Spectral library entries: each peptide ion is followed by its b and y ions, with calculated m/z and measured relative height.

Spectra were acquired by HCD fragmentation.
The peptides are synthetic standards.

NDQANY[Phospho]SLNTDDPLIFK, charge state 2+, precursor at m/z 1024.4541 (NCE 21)
147.113 (110) (y1)
294.181 (999) (y2)
358.136 (380) (b3)
407.265 (120) (y3)
429.173 (440) (b4)
543.216 (70) (b5)
617.402 (669) (y5)
732.429 (240) (y6)
786.245 (509) (b6)
810.371 (80) (y13^2+)
847.456 (200) (y7)
873.277 (120) (b7)
909.919 (440) (y15^2+)
948.504 (410) (y8)
967.433 (80) (y16^2+)
986.362 (220) (b8)
1062.547 (659) (y9)
1100.404 (290) (b9)
1175.631 (230) (y10)
1262.663 (689) (y11)
1316.479 (100) (b11)
1431.506 (350) (b12)
1505.692 (250) (y12)
1619.735 (380) (y13)
1690.772 (180) (y14)
1754.727 (120) (b15)

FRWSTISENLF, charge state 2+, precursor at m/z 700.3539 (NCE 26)
166.086 (160) (y1)
279.170 (190) (y2)
304.177 (60) (b2)
393.213 (30) (y3)
396.214 (10) (b6^2+)
439.730 (20) (b7^2+)
490.256 (40) (b3)
504.251 (70) (b8^2+)
522.256 (10) (y4)
561.272 (450) (b9^2+)
577.288 (80) (b4)
609.288 (140) (y5)
617.814 (609) (b10^2+)
678.336 (110) (b5)
722.372 (10) (y6)
791.420 (639) (b6)
878.452 (220) (b7)
1007.495 (360) (b8)
1096.531 (10) (y9)
1121.537 (999) (b9)
1234.621 (170) (b10)

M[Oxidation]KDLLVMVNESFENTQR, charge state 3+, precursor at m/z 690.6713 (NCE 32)
175.119 (180) (y1)
276.138 (50) (b2)
303.178 (90) (y2)
358.704 (20) (b6^2+)
391.165 (40) (b3)
397.693 (30) (y6^2+)
404.225 (150) (y3)
424.224 (90) (b7^2+)
441.209 (20) (y7^2+)
473.759 (40) (b8^2+)
504.249 (80) (b4)
518.268 (400) (y4)
595.301 (120) (b10^2+)
617.333 (320) (b5)
647.311 (609) (y5)
716.401 (829) (b6)
794.379 (669) (y6)
847.442 (689) (b7)
881.411 (999) (y7)
946.510 (190) (b8)
1010.454 (340) (y8)
1060.553 (30) (b9)
1124.497 (599) (y9)
1223.565 (150) (y10)

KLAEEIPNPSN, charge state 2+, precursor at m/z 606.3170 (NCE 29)
133.061 (230) (y1)
220.093 (90) (y2)
242.186 (30) (b2)
313.223 (20) (b3)
317.146 (889) (y3)
391.226 (40) (b7^2+)
431.188 (30) (y4)
442.266 (50) (b4)
448.248 (40) (b8^2+)
496.774 (30) (b9^2+)
528.241 (320) (y5)
540.290 (40) (b10^2+)
571.309 (110) (b5)
641.325 (60) (y6)
684.393 (769) (b6)
781.445 (70) (b7)
895.488 (999) (b8)
1079.573 (110) (b10)

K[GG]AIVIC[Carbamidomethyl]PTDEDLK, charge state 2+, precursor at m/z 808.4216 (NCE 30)
147.113 (110) (y1)
260.197 (170) (y2)
314.182 (470) (b2)
375.224 (40) (y3)
427.266 (999) (b3)
504.266 (130) (y4)
526.335 (519) (b4)
619.293 (100) (y5)
639.419 (330) (b5)
799.449 (220) (b6)
817.394 (869) (y7)
977.424 (889) (y8)
1090.509 (979) (y9)
1189.577 (889) (y10)
1302.661 (699) (y11)
1356.646 (70) (b11)
1373.698 (170) (y12)

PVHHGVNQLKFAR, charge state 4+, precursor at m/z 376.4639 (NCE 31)
167.597 (10) (b3^2+)
175.119 (260) (y1)
197.128 (50) (b2)
236.127 (50) (b4^2+)
246.156 (160) (y2)
247.798 (20) (b7^3+)
261.163 (50) (y4^2+)
264.638 (60) (b5^2+)
314.172 (50) (b6^2+)
317.705 (30) (y5^2+)
334.187 (160) (b3)
371.193 (320) (b7^2+)
381.735 (10) (y6^2+)
390.556 (250) (y10^3+)
393.224 (999) (y3)
435.222 (210) (b8^2+)
436.242 (310) (y11^3+)
438.756 (150) (y7^2+)
469.265 (150) (y12^3+)
471.246 (40) (b4)
488.290 (50) (y8^2+)
491.764 (10) (b9^2+)
516.801 (390) (y9^2+)
521.319 (709) (y4)
528.268 (50) (b5)
585.331 (689) (y10^2+)
627.336 (70) (b6)
634.404 (250) (y5)
653.860 (20) (y11^2+)
741.379 (140) (b7)
762.462 (60) (y6)
869.438 (50) (b8)
876.505 (110) (y7)
975.573 (40) (y8)
1032.595 (90) (y9)

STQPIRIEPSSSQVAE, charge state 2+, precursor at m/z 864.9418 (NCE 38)
148.060 (579) (y1)
189.087 (220) (b2)
219.098 (649) (y2)
317.146 (140) (b3)
318.166 (70) (y3)
414.198 (70) (b4)
511.785 (40) (b9^2+)
527.282 (30) (b5)
555.301 (30) (b10^2+)
598.817 (30) (b11^2+)
642.333 (20) (b12^2+)
683.383 (280) (b6)
706.362 (20) (b13^2+)
755.897 (20) (b14^2+)
796.468 (120) (b7)
804.373 (40) (y8)
925.510 (999) (b8)
1022.563 (20) (b9)
1109.595 (160) (b10)
1196.627 (120) (b11)
1202.601 (40) (y11)
1283.659 (190) (b12)
1411.718 (250) (b13)
1412.738 (270) (y13)

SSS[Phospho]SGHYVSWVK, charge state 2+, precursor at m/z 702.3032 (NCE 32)
147.113 (999) (y1)
175.071 (120) (b2)
246.181 (559) (y2)
432.261 (130) (y3)
459.745 (420) (y7^2+)
488.256 (100) (y8^2+)
519.293 (490) (y4)
531.772 (619) (y9^2+)
615.271 (60) (y10^2+)
618.361 (280) (y5)
623.182 (90) (b6)
781.424 (539) (y6)
786.245 (60) (b7)
885.314 (130) (b8)
918.483 (240) (y7)
972.346 (80) (b9)
975.505 (220) (y8)
1062.537 (739) (y9)
1257.494 (80) (b11)

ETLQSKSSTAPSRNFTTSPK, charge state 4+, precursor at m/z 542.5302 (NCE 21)
231.098 (20) (b2)
378.868 (160) (y10^3+)
402.547 (60) (y11^3+)
436.230 (20) (y12^3+)
465.241 (20) (y13^3+)
494.251 (10) (y14^3+)
519.272 (20) (y9^2+)
536.950 (50) (y15^3+)
565.960 (370) (y16^3+)
567.799 (999) (y10^2+)
603.317 (230) (y11^2+)
608.646 (150) (y17^3+)
609.304 (70) (b12^2+)
646.341 (160) (y18^3+)
653.841 (140) (y12^2+)
680.024 (20) (y19^3+)
680.361 (20) (y6)
697.357 (50) (y13^2+)
740.873 (50) (y14^2+)

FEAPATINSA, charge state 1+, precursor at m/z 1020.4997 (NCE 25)
291.130 (40) (y3)
348.155 (60) (b3)
445.208 (30) (b4)
505.262 (80) (y5)
516.245 (90) (b5)
617.293 (200) (b6)
673.352 (999) (y7)
730.377 (360) (b7)
744.389 (330) (y8)
844.420 (120) (b8)
931.452 (130) (b9)